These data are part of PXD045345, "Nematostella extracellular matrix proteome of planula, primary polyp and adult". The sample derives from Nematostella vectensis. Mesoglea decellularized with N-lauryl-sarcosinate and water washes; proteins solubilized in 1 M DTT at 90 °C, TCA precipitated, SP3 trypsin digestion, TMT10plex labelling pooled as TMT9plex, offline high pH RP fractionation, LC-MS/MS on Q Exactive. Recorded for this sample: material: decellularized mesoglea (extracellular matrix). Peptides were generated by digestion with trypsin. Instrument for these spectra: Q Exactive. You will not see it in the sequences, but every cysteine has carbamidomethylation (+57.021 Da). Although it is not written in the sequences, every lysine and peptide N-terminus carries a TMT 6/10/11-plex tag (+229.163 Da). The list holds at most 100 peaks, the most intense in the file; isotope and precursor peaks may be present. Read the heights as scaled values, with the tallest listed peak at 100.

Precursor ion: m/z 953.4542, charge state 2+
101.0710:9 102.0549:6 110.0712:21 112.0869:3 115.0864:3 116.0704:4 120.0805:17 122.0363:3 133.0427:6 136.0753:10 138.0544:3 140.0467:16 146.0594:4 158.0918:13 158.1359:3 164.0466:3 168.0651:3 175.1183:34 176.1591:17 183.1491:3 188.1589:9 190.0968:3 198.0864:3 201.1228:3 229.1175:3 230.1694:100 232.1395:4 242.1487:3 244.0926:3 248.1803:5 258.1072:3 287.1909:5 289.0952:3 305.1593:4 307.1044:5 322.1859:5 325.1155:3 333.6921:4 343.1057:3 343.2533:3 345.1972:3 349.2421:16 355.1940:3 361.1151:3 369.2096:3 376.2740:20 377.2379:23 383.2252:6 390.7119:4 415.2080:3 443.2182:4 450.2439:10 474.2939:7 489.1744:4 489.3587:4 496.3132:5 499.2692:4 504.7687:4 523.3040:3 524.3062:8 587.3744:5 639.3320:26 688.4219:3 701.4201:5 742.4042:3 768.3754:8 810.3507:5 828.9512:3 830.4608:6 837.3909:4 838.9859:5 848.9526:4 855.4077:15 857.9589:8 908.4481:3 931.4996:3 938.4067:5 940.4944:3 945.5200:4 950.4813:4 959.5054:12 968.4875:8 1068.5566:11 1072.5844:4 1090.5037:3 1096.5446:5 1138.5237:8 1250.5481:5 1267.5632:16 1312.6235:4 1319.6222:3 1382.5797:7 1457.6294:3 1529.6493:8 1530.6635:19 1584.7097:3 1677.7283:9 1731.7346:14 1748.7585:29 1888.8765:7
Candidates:
#1 FFDESIQCAEQFR (0.99)
Modifications: only the fixed ones | Molecular formula: C82[13C]4H125N20[15N]O26S | Error: +0.5 ppm | Share of listed intensity explained: 52% | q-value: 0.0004 | Organism: Nematostella vectensis | Stretches of unproven order: C8-E10
Interpreted peaks: 101.0710 [Q immonium], 102.0549 [E immonium], 112.0869 [R-17 immonium], 120.0805 [F immonium], 133.0427 [C(cam) immonium], 158.0918 [y1-17], 175.1183 [y1], 230.1694 [tag ion], 305.1593 [y2-17], 322.1859 [y2], 343.1057 [internal CAE-18], 349.2421 [a1], 361.1151 [internal CAE], 377.2379 [b1], 450.2439 [y3], 489.1744 [internal QCAE], 496.3132 [a2], 524.3062 [b2], 639.3320 [b3], 768.3754 [b4], 810.3507 [y6], 837.3909 [b5-18], 855.4077 [b5], 938.4067 [y7], 940.4944 [a6], 950.4813 [b6-18], 968.4875 [b6], 1068.5566 [a7], 1096.5446 [b7], 1138.5237 [y9], 1250.5481 [y10-17], 1267.5632 [y10], 1382.5797 [y11], 1529.6493 [y12], 1584.7097 [b11]